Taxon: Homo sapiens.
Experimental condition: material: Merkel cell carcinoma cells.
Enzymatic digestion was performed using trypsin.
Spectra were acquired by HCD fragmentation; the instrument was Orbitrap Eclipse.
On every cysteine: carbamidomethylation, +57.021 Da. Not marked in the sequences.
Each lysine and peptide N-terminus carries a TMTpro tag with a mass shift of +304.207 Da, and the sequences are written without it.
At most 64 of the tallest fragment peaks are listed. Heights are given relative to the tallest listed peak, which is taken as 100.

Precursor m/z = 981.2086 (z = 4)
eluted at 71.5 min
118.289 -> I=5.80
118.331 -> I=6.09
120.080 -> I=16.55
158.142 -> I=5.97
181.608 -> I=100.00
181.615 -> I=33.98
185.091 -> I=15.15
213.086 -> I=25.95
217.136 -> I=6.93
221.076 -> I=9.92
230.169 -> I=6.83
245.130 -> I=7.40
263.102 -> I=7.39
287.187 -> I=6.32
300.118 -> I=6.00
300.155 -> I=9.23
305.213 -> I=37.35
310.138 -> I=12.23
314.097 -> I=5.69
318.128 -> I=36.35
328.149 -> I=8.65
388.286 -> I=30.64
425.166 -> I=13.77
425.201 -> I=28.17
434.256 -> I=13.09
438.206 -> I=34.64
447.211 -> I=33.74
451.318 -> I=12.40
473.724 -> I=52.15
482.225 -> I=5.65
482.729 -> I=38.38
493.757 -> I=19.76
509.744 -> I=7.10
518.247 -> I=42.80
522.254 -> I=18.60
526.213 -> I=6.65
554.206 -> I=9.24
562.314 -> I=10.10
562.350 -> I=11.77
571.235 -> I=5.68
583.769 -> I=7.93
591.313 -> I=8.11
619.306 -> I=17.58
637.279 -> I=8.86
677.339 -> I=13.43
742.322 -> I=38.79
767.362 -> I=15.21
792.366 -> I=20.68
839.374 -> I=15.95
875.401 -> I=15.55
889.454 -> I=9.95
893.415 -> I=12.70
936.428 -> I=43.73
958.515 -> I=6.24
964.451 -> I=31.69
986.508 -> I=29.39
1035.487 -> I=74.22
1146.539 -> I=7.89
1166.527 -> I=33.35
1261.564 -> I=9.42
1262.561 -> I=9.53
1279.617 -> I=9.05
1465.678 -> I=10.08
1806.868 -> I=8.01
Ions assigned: 221.076 (y2 +DS) | 318.128 (y3 +P) | 742.322 (y7) | 839.374 (y8 +P) | 936.428 (y9 +P) | 434.256 (b1 +E) | 562.314 (b2 +Q) | 677.339 (b3 +D) | 792.366 (b4 +D) | 893.415 (b5 +T) | 964.451 (b6 +A) | 1035.487 (b7 +A) | 1166.527 (b8 +M) | 1279.617 (b9 +L) | 1465.678 (b11 +AD) | 300.118 (y3-H2O) | 1806.868 (y14-H2O) | 1146.539 (y18-H2O^2) | 875.401 (b5-H2O) | 300.155 (int. LAD) | 310.138 (int. PPD) | 328.149 (int. PTE) | 425.166 (int. PPDD) | 425.201 (int. PPTE) | 522.254 (int. PPPTE) | 554.206 (int. PPDDE) | 619.306 (int. PPPPTE) | 637.279 (int. PPTEPD) | 889.454 (int. PDDEK) | 986.508 (int. PPDDEK) | 120.080 (Imm-F) | 305.213 (intact tag)
Assignment: EQDDTAAMLADFIDCPPDDEKPPPPTEPDS, high
Monoisotopic mass: 3920.8105 Da | Precursor mass error: -1.3 ppm | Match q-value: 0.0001 | Protein match: Proline-, glutamic acid- and leucine-rich protein 1 (PELP1, Q8IZL8) | Location: 1101-1130 | Stretches of unproven order: A10-D11, F12-K21, P24-E27, D29-S30